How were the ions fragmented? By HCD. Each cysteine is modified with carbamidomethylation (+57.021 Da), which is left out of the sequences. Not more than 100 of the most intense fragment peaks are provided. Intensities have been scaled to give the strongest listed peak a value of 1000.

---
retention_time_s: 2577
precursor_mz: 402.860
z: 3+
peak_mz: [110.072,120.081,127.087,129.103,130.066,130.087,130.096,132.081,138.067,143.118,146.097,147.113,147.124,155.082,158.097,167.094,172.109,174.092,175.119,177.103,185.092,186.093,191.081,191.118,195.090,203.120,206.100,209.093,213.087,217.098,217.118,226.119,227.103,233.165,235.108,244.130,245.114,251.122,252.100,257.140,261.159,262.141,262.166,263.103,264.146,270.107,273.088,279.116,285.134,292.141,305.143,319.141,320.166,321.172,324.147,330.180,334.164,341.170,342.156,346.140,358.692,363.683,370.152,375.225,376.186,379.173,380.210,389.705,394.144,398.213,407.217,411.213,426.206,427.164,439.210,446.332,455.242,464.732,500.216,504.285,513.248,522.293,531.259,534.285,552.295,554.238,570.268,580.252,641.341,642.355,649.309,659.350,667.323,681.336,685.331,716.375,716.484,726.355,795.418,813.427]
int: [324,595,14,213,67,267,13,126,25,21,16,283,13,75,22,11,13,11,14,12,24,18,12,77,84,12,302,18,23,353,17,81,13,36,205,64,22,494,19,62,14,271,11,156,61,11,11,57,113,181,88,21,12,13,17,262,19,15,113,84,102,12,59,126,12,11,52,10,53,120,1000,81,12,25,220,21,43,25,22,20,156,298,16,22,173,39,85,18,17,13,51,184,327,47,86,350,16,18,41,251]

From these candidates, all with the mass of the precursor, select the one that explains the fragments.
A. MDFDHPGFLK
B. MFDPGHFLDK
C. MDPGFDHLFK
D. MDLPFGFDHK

B, which is MFDPGHFLDK. b and y ions that find a matching peak: 4 for A, 13 for B, 3 for C and 1 for D.

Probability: 99%
Annotated peaks: imm(H) (110.072); imm(F) (120.081); internal-PG-CO (127.087); y1-H2O (129.103); y1-NH3 (130.087); y1 (147.113); internal-PG (155.082); internal-GH-CO (167.094); internal-DP-CO (185.092); internal-GH (195.090); internal-DP (213.087); internal-FL-CO (233.165); internal-FD-CO (235.108); y2-H2O (244.130); y2-NH3 (245.114); a2 (251.122); internal-HF-CO (257.140); internal-FL (261.159); y2 (262.141); internal-FD (263.103); internal-DPG (270.107); b2 (279.116); internal-HF (285.134); internal-PGH (292.141); y5-H2O^2 (321.172); y5^2 (330.180); internal-GHF (342.156); y6^2 (358.692); y3 (375.225); internal-FLD (376.186); b3 (394.144); y7-H2O^2 (398.213); y7^2 (407.217); internal-PGHF (439.210); internal-GHFL (455.242); y8^2 (464.732); y4-H2O (504.285); internal-HFLD (513.248); y4 (522.293); internal-PGHFL (552.295); y5-H2O (641.341); y5 (659.350); internal-PGHFLD (667.323); y6 (716.375); y7-H2O (795.418); y7 (813.427)